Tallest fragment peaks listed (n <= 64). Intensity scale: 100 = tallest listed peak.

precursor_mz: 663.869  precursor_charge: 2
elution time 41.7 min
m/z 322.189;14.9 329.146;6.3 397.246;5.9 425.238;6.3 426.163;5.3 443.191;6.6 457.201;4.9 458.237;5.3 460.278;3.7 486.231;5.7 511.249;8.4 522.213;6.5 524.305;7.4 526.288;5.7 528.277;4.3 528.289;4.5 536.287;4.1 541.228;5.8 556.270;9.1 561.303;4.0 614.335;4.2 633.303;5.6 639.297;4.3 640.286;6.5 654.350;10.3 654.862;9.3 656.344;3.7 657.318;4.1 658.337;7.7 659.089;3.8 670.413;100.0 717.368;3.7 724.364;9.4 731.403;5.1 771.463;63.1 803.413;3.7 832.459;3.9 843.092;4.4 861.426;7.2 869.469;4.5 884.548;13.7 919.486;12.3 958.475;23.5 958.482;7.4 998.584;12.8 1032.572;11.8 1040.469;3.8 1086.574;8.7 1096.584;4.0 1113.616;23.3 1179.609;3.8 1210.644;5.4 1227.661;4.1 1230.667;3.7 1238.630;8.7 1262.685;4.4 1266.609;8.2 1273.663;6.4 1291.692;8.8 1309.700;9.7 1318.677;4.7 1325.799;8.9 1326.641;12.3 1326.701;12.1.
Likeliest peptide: VNDNLTPLDVVK (99%)
PTMs: none
Chemical formula: C58H99N15O20
Monoisotopic mass: 1325.7191 Da
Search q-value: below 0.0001
Protein: Phosphoglucosamine mutase (glmM, A0A3M7TDI4)
Protein's organism: Chryseobacterium nematophagum
Fragment annotation:
m/z 322.189;14.9 [unassigned] 329.146;6.3 [b3] 397.246;5.9 [unassigned] 425.238;6.3 [internal PLDV] 426.163;5.3 [b4-17] 443.191;6.6 [b4] 457.201;4.9 [unassigned] 458.237;5.3 [unassigned] 460.278;3.7 [y4] 486.231;5.7 [unassigned] 511.249;8.4 [unassigned] 522.213;6.5 [unassigned] 524.305;7.4 [internal PLDVV] 526.288;5.7 [unassigned] 528.277;4.3 [a5] 528.289;4.5 [unassigned] 536.287;4.1 [unassigned] 541.228;5.8 [unassigned] 556.270;9.1 [b5] 561.303;4.0 [unassigned] 614.335;4.2 [y11^2+] 633.303;5.6 [unassigned] 639.297;4.3 [unassigned] 640.286;6.5 [unassigned] 654.350;10.3 [unassigned] 654.862;9.3 [p-18^2+] 656.344;3.7 [unassigned] 657.318;4.1 [b6] 658.337;7.7 [unassigned] 659.089;3.8 [unassigned] 670.413;100.0 [y6] 717.368;3.7 [unassigned] 724.364;9.4 [unassigned] 731.403;5.1 [unassigned] 771.463;63.1 [y7] 803.413;3.7 [unassigned] 832.459;3.9 [unassigned] 843.092;4.4 [unassigned] 861.426;7.2 [unassigned] 869.469;4.5 [unassigned] 884.548;13.7 [y8] 919.486;12.3 [unassigned] 958.475;23.5 [unassigned] 958.482;7.4 [unassigned] 998.584;12.8 [y9] 1032.572;11.8 [unassigned] 1040.469;3.8 [unassigned] 1086.574;8.7 [unassigned] 1096.584;4.0 [y10-17] 1113.616;23.3 [y10] 1179.609;3.8 [unassigned] 1210.644;5.4 [y11-17] 1227.661;4.1 [y11] 1230.667;3.7 [unassigned] 1238.630;8.7 [unassigned] 1262.685;4.4 [unassigned] 1266.609;8.2 [unassigned] 1273.663;6.4 [unassigned] 1291.692;8.8 [unassigned] 1309.700;9.7 [unassigned] 1318.677;4.7 [unassigned] 1325.799;8.9 [unassigned] 1326.641;12.3 [unassigned] 1326.701;12.1 [unassigned].

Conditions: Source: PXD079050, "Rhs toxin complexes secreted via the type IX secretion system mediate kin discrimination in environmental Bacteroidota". The sample originates from Chryseobacterium nematophagum. Conditions of this sample: material: culture supernatant (secreted proteins); genotype: wild type; time: overnight culture; extract: TCA precipitation. Protein digestion was performed with trypsin. The instrument in this experiment was timsTOF HT.